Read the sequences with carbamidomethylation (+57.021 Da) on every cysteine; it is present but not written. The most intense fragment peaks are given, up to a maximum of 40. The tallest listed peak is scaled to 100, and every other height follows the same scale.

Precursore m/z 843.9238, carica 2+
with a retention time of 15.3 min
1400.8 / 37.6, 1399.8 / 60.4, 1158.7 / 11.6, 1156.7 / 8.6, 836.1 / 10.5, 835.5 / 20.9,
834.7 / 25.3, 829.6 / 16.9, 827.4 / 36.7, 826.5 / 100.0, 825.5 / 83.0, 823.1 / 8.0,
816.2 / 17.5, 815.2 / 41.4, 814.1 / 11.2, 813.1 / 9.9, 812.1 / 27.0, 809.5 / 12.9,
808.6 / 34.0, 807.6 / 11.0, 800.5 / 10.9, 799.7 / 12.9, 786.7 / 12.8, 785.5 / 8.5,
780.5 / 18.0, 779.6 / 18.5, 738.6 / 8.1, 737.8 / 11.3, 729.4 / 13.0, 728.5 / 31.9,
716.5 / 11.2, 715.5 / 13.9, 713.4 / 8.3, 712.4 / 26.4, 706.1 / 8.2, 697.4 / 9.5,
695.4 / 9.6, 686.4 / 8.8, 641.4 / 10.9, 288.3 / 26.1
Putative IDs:
  [+42.0106]-M[+15.9949]GRAGPRSTADTRPR	90%
PTMs: acetylation on the N-terminus and oxidation on M1
Share of listed intensity explained: 5%
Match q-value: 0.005
Organism: Homo sapiens
Order not shown by the fragments: M1-G5, P6-T9, A10-D11, T12-R15
Peak identities:
1400.8 / 37.6 "none", 1399.8 / 60.4 "none", 1158.7 / 11.6 "b11", 1156.7 / 8.6 "y10", 836.1 / 10.5 "none", 835.5 / 20.9 "none",
834.7 / 25.3 "none", 829.6 / 16.9 "none", 827.4 / 36.7 "none", 826.5 / 100.0 "none", 825.5 / 83.0 "none", 823.1 / 8.0 "none",
816.2 / 17.5 "none", 815.2 / 41.4 "none", 814.1 / 11.2 "none", 813.1 / 9.9 "none", 812.1 / 27.0 "none", 809.5 / 12.9 "none",
808.6 / 34.0 "none", 807.6 / 11.0 "none", 800.5 / 10.9 "none", 799.7 / 12.9 "none", 786.7 / 12.8 "none", 785.5 / 8.5 "none",
780.5 / 18.0 "none", 779.6 / 18.5 "none", 738.6 / 8.1 "none", 737.8 / 11.3 "none", 729.4 / 13.0 "none", 728.5 / 31.9 "none",
716.5 / 11.2 "none", 715.5 / 13.9 "y6", 713.4 / 8.3 "none", 712.4 / 26.4 "none", 706.1 / 8.2 "none", 697.4 / 9.5 "y6-18",
695.4 / 9.6 "none", 686.4 / 8.8 "none", 641.4 / 10.9 "none", 288.3 / 26.1 "none"

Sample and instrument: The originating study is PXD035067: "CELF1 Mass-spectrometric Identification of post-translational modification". Sample from Homo sapiens. Recorded for this sample: strain: MCF-10A; material: cells, GFP-CELF1 immunoprecipitate gel band; genotype: overexpression of GFP-tagged wild-type CELF1; extract: trypsin digest. Proteolysis was carried out with trypsin. The instrument in this experiment was Orbitrap Fusion Lumos; ions were fragmented by CID. Expect fragment mass errors of up to 0.5 m/z.